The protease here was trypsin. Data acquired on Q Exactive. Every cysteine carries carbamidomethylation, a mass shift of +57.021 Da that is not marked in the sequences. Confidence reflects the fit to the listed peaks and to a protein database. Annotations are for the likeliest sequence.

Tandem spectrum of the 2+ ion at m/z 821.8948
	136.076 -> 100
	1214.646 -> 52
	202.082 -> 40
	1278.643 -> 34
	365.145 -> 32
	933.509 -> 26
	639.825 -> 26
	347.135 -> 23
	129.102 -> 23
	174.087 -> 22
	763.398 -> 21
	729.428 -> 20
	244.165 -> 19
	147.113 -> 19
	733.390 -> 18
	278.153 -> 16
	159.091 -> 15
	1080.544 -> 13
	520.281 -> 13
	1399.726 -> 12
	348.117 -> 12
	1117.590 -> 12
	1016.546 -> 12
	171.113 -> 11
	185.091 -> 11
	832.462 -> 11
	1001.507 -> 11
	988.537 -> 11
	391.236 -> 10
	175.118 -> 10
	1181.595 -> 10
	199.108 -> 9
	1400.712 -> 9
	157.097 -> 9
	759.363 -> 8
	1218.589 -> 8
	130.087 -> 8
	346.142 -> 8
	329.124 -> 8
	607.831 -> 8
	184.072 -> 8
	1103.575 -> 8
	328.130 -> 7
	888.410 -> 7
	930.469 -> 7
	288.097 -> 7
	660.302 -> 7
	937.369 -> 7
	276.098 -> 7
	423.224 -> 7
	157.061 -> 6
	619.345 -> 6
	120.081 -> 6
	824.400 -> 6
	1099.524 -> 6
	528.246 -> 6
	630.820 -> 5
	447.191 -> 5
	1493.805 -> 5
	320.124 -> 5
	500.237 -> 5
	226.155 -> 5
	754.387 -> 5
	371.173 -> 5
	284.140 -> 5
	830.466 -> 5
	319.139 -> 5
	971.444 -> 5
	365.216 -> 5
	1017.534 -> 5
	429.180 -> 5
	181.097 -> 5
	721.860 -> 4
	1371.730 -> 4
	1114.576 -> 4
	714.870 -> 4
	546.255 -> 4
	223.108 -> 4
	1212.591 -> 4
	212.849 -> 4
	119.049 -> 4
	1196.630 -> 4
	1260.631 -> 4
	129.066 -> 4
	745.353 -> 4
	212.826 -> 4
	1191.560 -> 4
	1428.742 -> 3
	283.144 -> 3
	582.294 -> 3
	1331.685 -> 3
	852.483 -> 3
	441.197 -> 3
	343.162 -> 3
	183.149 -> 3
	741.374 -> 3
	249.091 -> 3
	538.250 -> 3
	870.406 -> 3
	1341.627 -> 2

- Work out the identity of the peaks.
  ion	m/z
imm Y	136.076
y11-CH4SO	1214.646
b2	202.082
y11	1278.643
b3	365.145
y8	933.509
y11++	639.825
b3-H2O	347.135
y1-H2O	129.102
a2	174.087
y1	147.113
y6	733.390
y2	278.153
y9	1080.544
y4	520.281
b3-NH3	348.117
y10-CH4SO	1117.590
y9-CH4SO	1016.546
int PT-CO	171.113
y7	832.462
y3	391.236
y10	1181.595
int PT	199.108
y1-NH3	130.087
int PTM[+15.9949]	346.142
b2-H2O	184.072
int PTM[+15.9949]-H2O	328.130
int PTM[+15.9949]TVN	660.302
y5	619.345
y11-H2O++	630.820
int PTM[+15.9949]T	447.191
int PT-H2O	181.097
int PTM[+15.9949]TV	546.255
y11-H2O	1260.631
y10-H2O++	582.294
int NVE	343.162
int TM[+15.9949]	249.091

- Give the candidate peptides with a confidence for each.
  NSYPTM[+15.9949]TVNVELMK (confidence 0.99)

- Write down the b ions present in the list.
  b2 and b3.

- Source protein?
  Glucosylceramidase (DPMN_085471, A0A9D4BLY6), residues 234 to 247.